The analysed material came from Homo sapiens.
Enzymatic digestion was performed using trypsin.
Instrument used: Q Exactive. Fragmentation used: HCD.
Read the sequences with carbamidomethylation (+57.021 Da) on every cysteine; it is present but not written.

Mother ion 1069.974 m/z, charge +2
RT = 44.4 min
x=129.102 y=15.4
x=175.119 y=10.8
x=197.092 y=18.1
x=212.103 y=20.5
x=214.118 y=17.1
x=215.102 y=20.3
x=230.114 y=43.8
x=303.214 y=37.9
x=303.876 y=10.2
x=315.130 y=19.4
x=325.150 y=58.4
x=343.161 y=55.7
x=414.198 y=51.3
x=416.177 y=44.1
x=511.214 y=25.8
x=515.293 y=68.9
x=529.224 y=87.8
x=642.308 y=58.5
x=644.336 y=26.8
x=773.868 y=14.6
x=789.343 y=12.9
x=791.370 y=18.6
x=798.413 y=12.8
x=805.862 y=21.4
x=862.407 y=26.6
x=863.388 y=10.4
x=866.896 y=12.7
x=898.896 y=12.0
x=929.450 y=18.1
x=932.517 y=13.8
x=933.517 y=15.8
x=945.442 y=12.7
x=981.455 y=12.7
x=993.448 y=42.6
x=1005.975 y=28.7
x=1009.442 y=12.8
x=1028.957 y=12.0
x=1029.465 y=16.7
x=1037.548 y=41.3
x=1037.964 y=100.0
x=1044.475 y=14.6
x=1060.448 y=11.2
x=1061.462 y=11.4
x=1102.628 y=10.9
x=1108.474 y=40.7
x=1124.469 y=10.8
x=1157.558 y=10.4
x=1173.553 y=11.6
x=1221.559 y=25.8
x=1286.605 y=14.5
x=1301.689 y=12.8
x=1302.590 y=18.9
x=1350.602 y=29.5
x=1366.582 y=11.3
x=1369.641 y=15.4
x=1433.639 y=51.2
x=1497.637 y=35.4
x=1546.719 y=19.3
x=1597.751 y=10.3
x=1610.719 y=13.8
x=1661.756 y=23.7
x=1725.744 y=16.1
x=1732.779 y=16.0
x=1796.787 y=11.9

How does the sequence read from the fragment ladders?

The precursor sits at m/z 1069.974 with charge 2+, so the neutral mass is 2137.933 Da.

y series from the C-terminal end, starting value H2O + H+ (19.018):
y2 303.214: +284.196 = maybe K + R; order not shown
y4 515.293: +212.079 = maybe D + P; order not shown
y5 644.336: +129.043 = E
y6 791.370: +147.034 = M(+15.99)
y7 862.407: +71.037 = A
y8 993.448: +131.041 = M
y9 1108.474: +115.026 = D
y10 1221.559: +113.085 = L/I
y11 1350.602: +129.043 = E
y12 1497.637: +147.035 = M(+15.99)
y13 1610.719: +113.082 = L/I
y14 1725.744: +115.025 = D
y15 1796.787: +71.043 = A
Subtracting the last y ion from MH+: 342.15 = an unresolved gap

The b series is read from the N-terminus and starts from a proton (1.007):
b2 215.102: +214.095 = maybe D + V; order not shown
b3 343.161: +128.059 = Q
b4 414.198: +71.037 = A
b5 529.224: +115.026 = D
b6 642.308: +113.084 = L/I
b7 789.343: +147.035 = M(+15.99)

Putting the steps together: [214.095 Da]QADLM[Oxidation]ELDMAM[Oxidation]E[212.079 Da][284.196 Da]. This is not a full sequence. Mass does not tell L from I, so L stands for either.

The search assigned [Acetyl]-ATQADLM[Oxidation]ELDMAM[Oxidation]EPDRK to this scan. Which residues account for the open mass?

214.095: [Acetyl]-AT, 214.095 by calculation
212.079: PD, 212.080 by calculation
284.196: RK, 284.196 by calculation
Peptide mass: 2137.933 Da (calculated).

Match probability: 99%
Labelled peaks:
303.214: y2 +RK
515.293: y4 +PD
644.336: y5 +E
791.370: y6 +M[Oxidation]
862.407: y7 +A
993.448: y8 +M
1108.474: y9 +D
1221.559: y10 +L
1350.602: y11 +E
1497.637: y12 +M[Oxidation]
1610.719: y13 +L
805.862: y13^2
1725.744: y14 +D
1796.787: y15 +A
898.896: y15^2
215.102: b2 +[Acetyl]-AT
343.161: b3 +Q
414.198: b4 +A
529.224: b5 +D
642.308: b6 +L
789.343: b7 +M[Oxidation]
129.102: y1-H2O
798.413: y7-CH4SO
929.450: y8-CH4SO
1044.475: y9-CH4SO
1157.558: y10-CH4SO
1286.605: y11-CH4SO
1433.639: y12-CH4SO
1546.719: y13-CH4SO
773.868: y13-CH4SO^2
1661.756: y14-CH4SO
1732.779: y15-CH4SO
866.896: y15-CH4SO^2
197.092: b2-H2O
325.150: b3-H2O
511.214: b5-H2O
1061.462: parent-NH3^2
212.103: internal-TQ-H2O
230.114: internal-TQ
315.130: internal-QAD
416.177: internal-TQAD